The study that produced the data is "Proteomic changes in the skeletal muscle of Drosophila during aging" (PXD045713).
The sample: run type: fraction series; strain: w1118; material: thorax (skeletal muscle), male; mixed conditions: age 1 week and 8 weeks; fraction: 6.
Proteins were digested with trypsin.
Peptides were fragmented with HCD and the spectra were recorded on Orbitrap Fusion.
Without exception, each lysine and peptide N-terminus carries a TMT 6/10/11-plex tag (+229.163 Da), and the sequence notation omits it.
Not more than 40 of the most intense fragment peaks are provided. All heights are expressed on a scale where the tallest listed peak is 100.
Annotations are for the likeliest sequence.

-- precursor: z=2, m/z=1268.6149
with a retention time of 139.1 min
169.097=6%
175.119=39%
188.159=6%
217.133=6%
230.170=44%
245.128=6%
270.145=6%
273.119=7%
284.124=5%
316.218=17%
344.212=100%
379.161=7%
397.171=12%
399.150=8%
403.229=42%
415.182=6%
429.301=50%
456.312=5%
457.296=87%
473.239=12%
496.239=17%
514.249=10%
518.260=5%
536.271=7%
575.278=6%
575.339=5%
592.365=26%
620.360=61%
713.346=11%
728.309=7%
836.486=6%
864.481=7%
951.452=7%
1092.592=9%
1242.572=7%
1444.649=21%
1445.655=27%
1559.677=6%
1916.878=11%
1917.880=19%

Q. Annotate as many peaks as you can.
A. {"y1 +R": 175.119, "y3 +ID": 403.229, "y4 +D": 518.260, "y5 +G": 575.278, "y9": 951.452, "y11 +YQ": 1242.572, "y13 +MA": 1444.649, "y14 +D": 1559.677, "y17 +PFI": 1916.878, "b1 +N": 344.212, "b2 +L": 457.296, "b3 +Y": 620.360, "b5 +PF": 864.481, "b7 +ID": 1092.592, "y2-NH3": 273.119, "a1": 316.218, "a2": 429.301, "a3": 592.365, "a5": 836.486, "int(PF-CO)": 217.133, "int(PF)": 245.128, "int(PFID)": 473.239, "intact tag": 230.170, "y13 iso1": 1445.655, "y17 iso1": 1917.880}

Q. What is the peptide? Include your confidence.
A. NLYPFIDMAYQGFATGDIDR
Posterior probability: 90%